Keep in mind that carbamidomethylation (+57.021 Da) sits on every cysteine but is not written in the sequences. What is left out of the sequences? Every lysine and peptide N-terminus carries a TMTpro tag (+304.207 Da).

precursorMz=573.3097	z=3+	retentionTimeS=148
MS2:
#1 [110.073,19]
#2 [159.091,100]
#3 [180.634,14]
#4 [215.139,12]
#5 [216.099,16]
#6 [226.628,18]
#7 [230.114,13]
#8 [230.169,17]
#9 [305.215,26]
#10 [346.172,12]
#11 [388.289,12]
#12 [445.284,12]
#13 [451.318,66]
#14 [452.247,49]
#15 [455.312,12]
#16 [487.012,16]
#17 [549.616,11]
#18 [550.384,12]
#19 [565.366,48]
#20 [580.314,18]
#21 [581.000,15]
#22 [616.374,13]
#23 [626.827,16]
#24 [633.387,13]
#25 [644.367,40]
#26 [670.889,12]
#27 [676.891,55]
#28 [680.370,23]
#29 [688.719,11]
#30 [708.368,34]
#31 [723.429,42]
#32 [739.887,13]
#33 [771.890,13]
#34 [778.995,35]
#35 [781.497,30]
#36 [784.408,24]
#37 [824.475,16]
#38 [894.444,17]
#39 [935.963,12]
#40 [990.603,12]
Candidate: M[Oxidation]QQWTGTNK
Assignment confidence: 0.99
Precursor error: -2.4 ppm
Bonds covered: 7 of 8
Protein match: Microtubule-associated protein 1B (MAP1B, P46821)
Protein positions: 438-446
Organism: Homo sapiens
Cleavage: one end was not made by the enzyme
Stretches of unproven order: G6-T7
Marked peaks: 159.091 = imm(W), 216.099 = int TN, 305.215 = intact tag, 451.318 = y_1, 452.247 = b_1, 565.366 = y_2, 580.314 = b_2, 644.367 = b_3-CH4SO, 680.370 = a_3, 708.368 = b_3, 723.429 = y_4, 824.475 = y_5, 894.444 = b_4

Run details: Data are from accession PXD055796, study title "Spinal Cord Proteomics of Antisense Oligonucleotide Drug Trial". Species of origin: Homo sapiens. Experimental condition: run type: fraction series; material: spinal cord tissue; extract: high-pH reversed-phase peptide fraction; fraction: 23. The proteins had been digested by trypsin. For these measurements the instrument was Orbitrap Astral and fragmentation was done by HCD.